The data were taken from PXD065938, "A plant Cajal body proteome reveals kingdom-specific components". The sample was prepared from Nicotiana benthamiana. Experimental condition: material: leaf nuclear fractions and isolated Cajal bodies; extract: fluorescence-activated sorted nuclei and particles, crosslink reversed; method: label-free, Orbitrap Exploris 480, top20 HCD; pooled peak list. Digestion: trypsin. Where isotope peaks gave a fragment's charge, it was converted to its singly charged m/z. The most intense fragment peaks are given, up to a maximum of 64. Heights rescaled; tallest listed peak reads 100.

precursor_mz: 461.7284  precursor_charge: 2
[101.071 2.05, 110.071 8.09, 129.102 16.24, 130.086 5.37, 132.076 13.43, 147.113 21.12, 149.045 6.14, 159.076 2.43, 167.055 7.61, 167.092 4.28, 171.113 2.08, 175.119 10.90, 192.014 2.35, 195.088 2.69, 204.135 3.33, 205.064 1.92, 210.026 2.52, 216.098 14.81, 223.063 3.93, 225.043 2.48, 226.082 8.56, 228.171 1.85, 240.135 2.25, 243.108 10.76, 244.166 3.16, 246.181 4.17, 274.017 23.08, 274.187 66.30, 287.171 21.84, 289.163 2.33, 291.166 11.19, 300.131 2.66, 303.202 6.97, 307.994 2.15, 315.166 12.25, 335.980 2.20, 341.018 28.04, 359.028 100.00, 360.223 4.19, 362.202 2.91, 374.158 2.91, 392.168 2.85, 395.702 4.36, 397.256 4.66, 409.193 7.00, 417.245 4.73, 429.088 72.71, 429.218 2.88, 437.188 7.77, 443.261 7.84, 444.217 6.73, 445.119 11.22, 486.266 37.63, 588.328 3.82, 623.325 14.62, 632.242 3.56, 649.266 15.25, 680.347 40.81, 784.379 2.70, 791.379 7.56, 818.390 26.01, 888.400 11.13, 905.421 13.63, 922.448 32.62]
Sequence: NQGHPDVR
P(correct): 0.99
Could also be: none found
Molecular formula: C37H59N15O13; Calculated monoisotopic mass: 921.4417 Da; Mass error: +0.6 ppm; Backbone bonds with an ion: 5 of 7; Measured neutral mass: 921.442 Da
Ions assigned: 175.119 -> y1 | 274.187 -> y2 | 486.266 -> y4 | 623.325 -> y5 | 680.347 -> y6 | 243.108 -> b2 | 300.131 -> b3 | 437.188 -> b4 | 649.266 -> b6 | 791.379 -> y7-NH3 | 395.702 -> y7-H2O^2 | 226.082 -> b2-NH3 | 632.242 -> b6-NH3 | 409.193 -> a4 | 922.448 -> p | 101.071 -> imm. Q | 110.071 -> imm. H